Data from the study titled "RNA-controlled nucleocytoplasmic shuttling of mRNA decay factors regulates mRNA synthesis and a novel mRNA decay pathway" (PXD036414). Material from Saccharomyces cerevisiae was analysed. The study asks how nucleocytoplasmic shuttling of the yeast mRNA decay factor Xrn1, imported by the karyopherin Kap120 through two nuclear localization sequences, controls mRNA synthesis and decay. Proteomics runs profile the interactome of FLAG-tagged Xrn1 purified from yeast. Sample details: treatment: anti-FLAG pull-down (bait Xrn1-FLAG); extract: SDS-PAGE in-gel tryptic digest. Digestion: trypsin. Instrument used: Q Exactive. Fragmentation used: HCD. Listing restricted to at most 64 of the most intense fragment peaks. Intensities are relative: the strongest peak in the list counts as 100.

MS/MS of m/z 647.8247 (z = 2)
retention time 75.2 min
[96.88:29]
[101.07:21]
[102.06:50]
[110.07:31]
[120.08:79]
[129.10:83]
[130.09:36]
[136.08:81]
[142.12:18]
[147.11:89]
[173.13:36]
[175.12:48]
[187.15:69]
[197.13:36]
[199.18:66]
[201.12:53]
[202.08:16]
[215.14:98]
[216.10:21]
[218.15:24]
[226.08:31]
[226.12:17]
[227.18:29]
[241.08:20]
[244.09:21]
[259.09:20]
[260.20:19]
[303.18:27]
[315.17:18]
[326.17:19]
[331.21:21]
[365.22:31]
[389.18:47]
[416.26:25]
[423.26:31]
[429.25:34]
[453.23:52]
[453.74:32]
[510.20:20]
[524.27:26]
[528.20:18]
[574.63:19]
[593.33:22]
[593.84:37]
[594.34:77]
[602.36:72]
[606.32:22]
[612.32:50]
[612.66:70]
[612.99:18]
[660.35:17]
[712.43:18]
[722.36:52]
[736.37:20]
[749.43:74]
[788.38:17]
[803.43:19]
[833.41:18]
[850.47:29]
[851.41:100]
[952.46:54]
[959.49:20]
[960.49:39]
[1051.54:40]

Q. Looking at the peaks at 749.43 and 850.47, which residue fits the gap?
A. The peaks are 101.04 apart, matching threonine (T) with residue mass 101.05.

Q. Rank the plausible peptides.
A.
  ENSNTFSVIQR (0.99)

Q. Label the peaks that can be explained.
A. 120.08 is immonium F, 749.43 is y6, 602.36 is y5, 102.06 is a1, 175.12 is y1, 1051.54 is y9, 226.08 is b2-H2O, 850.47 is y7, 303.18 is y2, 416.26 is y3, 216.10 is a2, 244.09 is b2, 101.07 is immonium Q, 528.20 is b5-H2O

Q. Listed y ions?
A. y1, y2, y3, y5, y6, y7 and y9.

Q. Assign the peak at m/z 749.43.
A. The ion y6 gives the peak at m/z 749.43; it corresponds to the last 6 residues (FSVIQR), charge 1+.